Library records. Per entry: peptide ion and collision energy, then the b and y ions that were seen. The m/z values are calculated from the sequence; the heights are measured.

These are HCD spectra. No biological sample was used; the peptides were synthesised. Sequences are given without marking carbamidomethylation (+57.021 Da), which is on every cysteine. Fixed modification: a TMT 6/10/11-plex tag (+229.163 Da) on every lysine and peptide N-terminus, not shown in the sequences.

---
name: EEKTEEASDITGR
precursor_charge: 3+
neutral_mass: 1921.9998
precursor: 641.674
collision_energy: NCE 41
m_z: [739.3748, 446.2722, 175.1190, 602.8267, 538.3054, 719.3682, 359.2128, 848.4108, 874.9514, 488.2554, 638.3453, 1078.5011, 333.1881, 681.8613, 718.3831, 782.9044, 232.1404, 423.2603, 648.3311, 977.4534, 473.7841, 561.2991, 795.9168, 846.4406, 1477.7422]
y: [100, 71, 28, 26, 18, 18, 15, 15, 15, 14, 12, 10, 9, 9, 9, 9, 8, 7, 7, 7, 6, 5, 5, 4, 1]
ion: ["b9^2+", "y4", "y1", "b6^2+", "b5^2+", "y7", "b1", "y8", "b12^2+", "b2", "b7^2+", "y10", "y3", "b8^2+", "y11^2+", "y12^2+", "y2", "b3^2+", "y6", "y9", "b4^2+", "y5", "b10^2+", "b11^2+", "b9"]

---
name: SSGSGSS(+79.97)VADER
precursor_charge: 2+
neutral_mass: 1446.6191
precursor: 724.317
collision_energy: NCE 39
m_z: [304.1616, 175.1190, 317.2022, 605.3092, 548.2878, 589.2940, 404.2343, 692.3412, 461.2557, 419.1885, 490.2256]
y: [100, 26, 10, 10, 5, 5, 4, 4, 3, 2, 2]
ion: ["y2", "y1", "b1", "b5", "b4", "y5", "b2", "b6", "b3", "y3", "y4"]

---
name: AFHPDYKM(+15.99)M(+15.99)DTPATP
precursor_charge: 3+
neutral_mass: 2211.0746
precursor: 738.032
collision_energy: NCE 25
m_z: [914.4442, 116.0706, 217.1183, 385.2082, 585.3347, 863.9203, 998.4891, 1049.0129]
y: [100, 50, 50, 50, 50, 50, 50, 25]
ion: ["b11^2+", "y1", "y2", "y4", "b3", "b10^2+", "b13^2+", "b14^2+"]

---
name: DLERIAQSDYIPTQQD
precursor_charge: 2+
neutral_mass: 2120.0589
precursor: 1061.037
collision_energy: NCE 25
m_z: [588.2624, 1533.8110, 994.5179, 767.4092, 930.4886, 1257.6637, 629.3354, 1420.7269, 345.1971, 701.3464, 710.8671, 815.9355, 864.4098, 866.4594, 390.1619, 927.5461, 1055.6046, 262.1034, 587.3238, 491.2096, 1142.6367, 1731.9115, 743.4249, 856.5090, 1066.4688, 1776.8762]
y: [100, 49, 26, 24, 18, 12, 7, 7, 6, 6, 5, 5, 5, 5, 4, 4, 4, 3, 3, 2, 2, 2, 1, 1, 1, 1]
ion: ["y5", "b11", "b15^2+", "b11^2+", "b14^2+", "b9", "b9^2+", "b10", "b1", "y6", "b10^2+", "b12^2+", "y7", "b13^2+", "y3", "b6", "b7", "y2", "b3", "y4", "b8", "b13", "b4", "b5", "y9", "y15"]

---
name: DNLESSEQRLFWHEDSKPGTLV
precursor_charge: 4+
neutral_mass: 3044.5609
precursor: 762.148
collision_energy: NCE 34
m_z: [774.8964, 486.2922, 867.9361, 701.3668, 854.0992, 459.2401, 345.1971, 644.8202, 572.3242, 706.0026, 231.1703, 1174.6517, 667.6603, 1045.6091, 1058.5002, 753.3971, 624.6461, 936.4655, 1004.4734, 1102.0164, 875.4308, 656.3589, 681.3722, 735.0133, 118.0863]
y: [100, 86, 86, 66, 49, 32, 31, 30, 28, 27, 25, 25, 24, 23, 23, 18, 17, 17, 15, 13, 11, 10, 8, 7, 6]
ion: ["b11^2+", "y5", "b12^2+", "b4", "b17^3+", "b2", "b1", "b9^2+", "b3", "b15^3+", "y2", "y9", "b14^3+", "y8", "b15^2+", "y17^3+", "b13^3+", "b13^2+", "b7", "b16^2+", "b6", "y10^2+", "y15^3+", "b16^3+", "y1"]